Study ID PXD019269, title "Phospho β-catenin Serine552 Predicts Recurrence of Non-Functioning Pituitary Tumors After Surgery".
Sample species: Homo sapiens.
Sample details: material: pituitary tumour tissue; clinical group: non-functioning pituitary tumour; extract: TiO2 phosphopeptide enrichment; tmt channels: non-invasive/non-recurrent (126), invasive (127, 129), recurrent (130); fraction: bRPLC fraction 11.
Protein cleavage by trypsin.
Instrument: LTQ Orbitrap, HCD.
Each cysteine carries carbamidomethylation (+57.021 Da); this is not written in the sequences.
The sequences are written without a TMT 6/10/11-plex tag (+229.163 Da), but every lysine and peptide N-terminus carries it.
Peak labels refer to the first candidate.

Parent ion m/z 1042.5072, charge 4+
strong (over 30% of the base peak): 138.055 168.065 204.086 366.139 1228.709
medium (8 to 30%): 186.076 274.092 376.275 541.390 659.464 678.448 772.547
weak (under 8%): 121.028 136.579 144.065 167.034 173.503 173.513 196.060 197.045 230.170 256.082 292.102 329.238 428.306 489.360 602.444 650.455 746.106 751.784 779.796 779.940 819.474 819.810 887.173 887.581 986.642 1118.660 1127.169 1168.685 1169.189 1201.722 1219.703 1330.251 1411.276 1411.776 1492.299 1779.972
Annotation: y1 +K = 376.275, y2 +I = 489.360, y3 +L = 602.444, y4 +G = 659.464, y5 +I = 772.547, y6 +D = 887.581, y7 +V = 986.642, b1 +V = 329.238, b2 +V = 428.306, b3 +L = 541.390, b4 +H = 678.448, y12-NH3++ = 779.940, a4 = 650.455, HexNAc fragment oxonium = 138.055, HexNAc fragment oxonium = 144.065, HexNAc-2H2O oxonium = 168.065, HexNAc-H2O oxonium = 186.076, HexNAc oxonium = 204.086, NeuAc-H2O oxonium = 274.092, NeuAc oxonium = 292.102, HexHexNAc oxonium = 366.139, Y0+++ = 751.784, Y1+++ = 819.474, Y2+++ = 887.173, Y0++ = 1127.169, Y1++ = 1228.709, Y2++ = 1330.251, Y3++ = 1411.276, Y4++ = 1492.299, intact tag = 230.170, Y1+++ M+1 = 819.810, Y3++ M+1 = 1411.776
Candidate: VVLHPN[Glycan:HexNAc4Hex5NeuAc1]YSQVDIGLIK
Chance of being right: 90%
Calculated monoisotopic mass: 4166.0069 Da
Bonds covered: 11 of 15
Protein match: Haptoglobin (HP, P00738)
Taxon: Homo sapiens
Precursor neutral mass: 4166.000 Da